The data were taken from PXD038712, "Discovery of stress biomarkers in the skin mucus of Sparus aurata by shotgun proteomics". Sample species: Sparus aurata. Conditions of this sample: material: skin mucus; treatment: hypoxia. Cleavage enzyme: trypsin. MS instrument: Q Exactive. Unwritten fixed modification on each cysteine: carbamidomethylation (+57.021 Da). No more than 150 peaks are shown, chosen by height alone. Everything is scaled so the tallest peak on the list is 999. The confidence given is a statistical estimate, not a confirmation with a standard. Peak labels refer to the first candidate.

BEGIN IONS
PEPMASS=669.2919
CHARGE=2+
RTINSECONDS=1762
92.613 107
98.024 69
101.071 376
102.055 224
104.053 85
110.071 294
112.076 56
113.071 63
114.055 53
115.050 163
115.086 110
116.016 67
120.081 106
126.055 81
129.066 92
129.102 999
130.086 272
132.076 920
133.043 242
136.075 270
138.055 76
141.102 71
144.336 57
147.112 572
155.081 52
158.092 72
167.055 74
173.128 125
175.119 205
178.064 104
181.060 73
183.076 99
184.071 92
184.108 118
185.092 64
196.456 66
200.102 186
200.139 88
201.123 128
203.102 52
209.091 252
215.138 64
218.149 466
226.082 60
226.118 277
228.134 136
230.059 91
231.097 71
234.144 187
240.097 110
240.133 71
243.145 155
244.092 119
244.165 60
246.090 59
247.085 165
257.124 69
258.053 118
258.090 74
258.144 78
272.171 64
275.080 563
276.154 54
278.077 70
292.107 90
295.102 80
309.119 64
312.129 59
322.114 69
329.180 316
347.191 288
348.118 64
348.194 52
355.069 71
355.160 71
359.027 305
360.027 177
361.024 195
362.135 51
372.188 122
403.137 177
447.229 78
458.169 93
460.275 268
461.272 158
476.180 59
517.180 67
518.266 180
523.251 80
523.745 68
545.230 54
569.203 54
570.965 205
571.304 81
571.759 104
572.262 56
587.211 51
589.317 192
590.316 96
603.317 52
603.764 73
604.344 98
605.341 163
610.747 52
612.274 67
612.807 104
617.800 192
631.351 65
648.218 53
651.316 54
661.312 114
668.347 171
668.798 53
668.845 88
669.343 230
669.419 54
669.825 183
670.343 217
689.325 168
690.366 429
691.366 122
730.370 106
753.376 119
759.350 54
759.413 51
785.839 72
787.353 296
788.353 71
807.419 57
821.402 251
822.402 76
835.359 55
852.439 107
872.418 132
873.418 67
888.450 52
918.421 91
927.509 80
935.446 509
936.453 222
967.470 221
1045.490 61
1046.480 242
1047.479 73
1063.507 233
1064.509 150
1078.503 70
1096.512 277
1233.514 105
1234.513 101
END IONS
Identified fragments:
* 147.112 = y_1 +K
* 218.149 = y_2 +A
* 347.191 = y_3 +E
* 460.275 = y_4 +I
* 589.317 = y_5 +E
* 690.366 = y_6 +T
* 821.402 = y_7 +M
* 935.446 = y_8 +N
* 1063.507 = y_9 +Q
* 612.274 = y_10(2+) +C
* 275.080 = b_2 +NC
* 403.137 = b_3 +Q
* 517.180 = b_4 +N
* 648.218 = b_5 +M
* 129.102 = y_1-H2O
* 130.086 = y_1-NH3
* 200.139 = y_2-H2O
* 201.123 = y_2-NH3
* 329.180 = y_3-H2O
* 571.304 = y_5-H2O
* 918.421 = y_8-NH3
* 1045.490 = y_9-H2O
* 1046.480 = y_9-NH3
* 523.251 = y_9-H2O(2+)
* 523.745 = y_9-NH3(2+)
* 603.764 = y_10-NH3(2+)
* 258.053 = b_2-NH3
* 247.085 = a_2
* 362.135 = internal MTE
* 476.180 = internal NMTE
* 101.071 = imm Q
* 102.055 = imm E
* 104.053 = imm M
* 133.043 = imm C(cam)
* 348.194 = y_3 iso1
* 691.366 = y_6 iso1
* 822.402 = y_7 iso1
* 936.453 = y_8 iso1
* 1047.479 = y_9-NH3 iso1
* 1064.509 = y_9 iso1
Assignment: NCQNMTEIEAK
How sure: secure
Formula: C52H88N16O21S2; Share of listed intensity explained: 40%; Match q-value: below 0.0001; Organism: Sparus aurata; Neutral mass: 1336.569 Da; Order not shown by the fragments: none
Looks chimeric with: NKEDVYENLSK/2 at m/z 669.83, with y_2 234.144, b_2 243.145, b_3 372.188, y_4 461.272, y_5 590.316, y_6 753.376, y_7 852.439, y_8 967.470, y_9 1096.512